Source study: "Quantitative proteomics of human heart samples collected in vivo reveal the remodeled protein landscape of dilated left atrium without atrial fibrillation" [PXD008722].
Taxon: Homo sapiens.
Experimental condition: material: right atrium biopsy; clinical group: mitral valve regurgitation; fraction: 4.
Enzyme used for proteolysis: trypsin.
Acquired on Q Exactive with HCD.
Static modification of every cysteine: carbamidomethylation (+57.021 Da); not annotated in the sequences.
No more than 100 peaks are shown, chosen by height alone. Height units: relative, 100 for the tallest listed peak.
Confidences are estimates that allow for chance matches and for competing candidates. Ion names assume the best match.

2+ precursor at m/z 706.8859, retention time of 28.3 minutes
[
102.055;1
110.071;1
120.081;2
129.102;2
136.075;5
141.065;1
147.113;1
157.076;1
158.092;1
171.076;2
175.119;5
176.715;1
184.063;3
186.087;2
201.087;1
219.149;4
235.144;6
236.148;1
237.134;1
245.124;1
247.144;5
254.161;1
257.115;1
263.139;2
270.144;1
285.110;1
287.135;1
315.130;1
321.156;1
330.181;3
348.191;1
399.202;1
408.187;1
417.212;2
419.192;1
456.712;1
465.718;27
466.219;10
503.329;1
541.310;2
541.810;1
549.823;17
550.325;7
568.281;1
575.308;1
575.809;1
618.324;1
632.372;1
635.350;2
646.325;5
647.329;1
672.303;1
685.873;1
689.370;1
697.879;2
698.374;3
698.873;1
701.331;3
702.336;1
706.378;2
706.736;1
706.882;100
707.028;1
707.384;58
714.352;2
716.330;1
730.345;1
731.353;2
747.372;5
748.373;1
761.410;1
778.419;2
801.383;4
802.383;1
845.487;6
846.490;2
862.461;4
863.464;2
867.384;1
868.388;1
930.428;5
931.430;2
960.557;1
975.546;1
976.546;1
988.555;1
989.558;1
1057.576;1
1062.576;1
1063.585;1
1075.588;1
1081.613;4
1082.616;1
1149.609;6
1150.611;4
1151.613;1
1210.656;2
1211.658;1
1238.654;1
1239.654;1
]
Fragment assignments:
y1 +R	175.12
y5	635.35
y7 +PL	845.49
y9^2 +PR	549.82
b3 +GGA	186.09
b4 +E	315.13
b6 +PR	568.28
b8 +PL	778.42
b10 +PL	988.56
b11 +S	1075.59
b12 +Y	1238.65
y2-17	321.16
y3-17	408.19
y5-17	618.32
y9-17	1081.61
y9-17^2	541.31
y10-17	1210.66
b11-18	1057.58
a3	158.09
a4	287.14
a10	960.56
prec-18^2	697.88
prec-17^2	698.37
prec^2	706.88
imm(E)	102.06
imm(Y)	136.08
y9-17^2+i	541.81
y9^2+i	550.33
prec-17^2+i	698.87
prec^2+i	707.38
y7+i	846.49
b10+i	989.56
y9-17+i	1082.62
y10-17+i	1211.66
b12+i	1239.65
Best match: GGAEPRPLPLSYR (almost certain, 99%)
PTMs: none
Molecular formula: C63H101N19O18
Explained intensity: 61%
Bond coverage: 7 of 12
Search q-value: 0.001
Source protein: sn-1-specific diacylglycerol lipase ABHD11 (ABHD11, Q8NFV4)
Residues: 37-49
Neutral mass: 1411.757 Da
Stretches of unproven order: G1-A3, P5-R6, P7-L8, P9-L10